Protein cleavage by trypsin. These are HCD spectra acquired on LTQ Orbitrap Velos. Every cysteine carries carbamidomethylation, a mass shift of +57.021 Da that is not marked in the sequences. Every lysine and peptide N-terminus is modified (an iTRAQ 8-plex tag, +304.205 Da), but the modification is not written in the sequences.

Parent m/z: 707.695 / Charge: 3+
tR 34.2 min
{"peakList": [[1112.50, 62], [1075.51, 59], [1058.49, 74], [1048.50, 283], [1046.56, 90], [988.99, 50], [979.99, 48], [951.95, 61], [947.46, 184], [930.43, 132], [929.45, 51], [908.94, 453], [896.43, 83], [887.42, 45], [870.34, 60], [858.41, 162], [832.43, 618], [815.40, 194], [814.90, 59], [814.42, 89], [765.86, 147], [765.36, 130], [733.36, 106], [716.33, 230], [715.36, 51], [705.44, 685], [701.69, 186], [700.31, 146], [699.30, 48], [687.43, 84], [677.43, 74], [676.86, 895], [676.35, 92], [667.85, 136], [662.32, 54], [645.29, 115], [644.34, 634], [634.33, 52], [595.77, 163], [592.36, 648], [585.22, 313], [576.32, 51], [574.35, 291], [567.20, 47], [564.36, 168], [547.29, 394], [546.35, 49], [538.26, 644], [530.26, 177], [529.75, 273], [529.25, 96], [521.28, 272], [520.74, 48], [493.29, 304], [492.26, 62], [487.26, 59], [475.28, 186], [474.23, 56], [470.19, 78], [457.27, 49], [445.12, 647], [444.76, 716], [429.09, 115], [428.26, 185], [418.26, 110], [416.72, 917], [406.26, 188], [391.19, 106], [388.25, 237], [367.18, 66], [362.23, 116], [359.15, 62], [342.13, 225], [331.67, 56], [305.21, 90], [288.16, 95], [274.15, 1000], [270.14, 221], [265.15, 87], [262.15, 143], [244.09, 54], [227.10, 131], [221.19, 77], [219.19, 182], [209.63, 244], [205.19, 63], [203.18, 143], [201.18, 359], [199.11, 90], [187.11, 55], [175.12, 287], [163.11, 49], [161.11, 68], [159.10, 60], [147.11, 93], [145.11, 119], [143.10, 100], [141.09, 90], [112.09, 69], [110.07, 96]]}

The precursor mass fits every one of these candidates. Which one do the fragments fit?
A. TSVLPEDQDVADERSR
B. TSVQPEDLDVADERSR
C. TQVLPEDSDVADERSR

Answer: A

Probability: 0.99
Interpreted peaks: 112.09 imm(R-NH3) | 175.12 y1 | 187.11 internal SV | 199.11 internal PE-CO | 209.63 y3²⁺ | 227.10 internal PE | 244.09 internal DQ | 262.15 y2 | 265.15 y4-H2O²⁺ | 274.15 y4²⁺ | 305.21 cleaved tag | 331.67 y5²⁺ | 342.13 internal PED | 367.18 y6²⁺ | 406.26 b1 | 416.72 y7²⁺ | 418.26 y3 | 470.19 internal PEDQ | 474.23 y8²⁺ | 475.28 b2-H2O | 493.29 b2 | 529.25 y9-H2O²⁺ | 529.75 y9-NH3²⁺ | 538.26 y9²⁺ | 547.29 y4 | 564.36 a3 | 574.35 b3-H2O | 585.22 internal PEDQD | 592.36 b3 | 595.77 y10²⁺ | 645.29 y5-NH3 | 662.32 y5 | 687.43 b4-H2O | 700.31 y12-NH3²⁺ | 701.69 prec-H2O³⁺ | 705.44 b4 | 716.33 y6-NH3 | 733.36 y6 | 765.36 y13²⁺ | 765.86 y13²⁺+i | 814.42 y7-H2O | 814.90 y14²⁺ | 815.40 y7-NH3 | 832.43 y7 | 858.41 y15²⁺ | 929.45 y8-H2O | 947.46 y8 | 1046.56 b7 | 1058.49 y9-NH3 | 1075.51 y9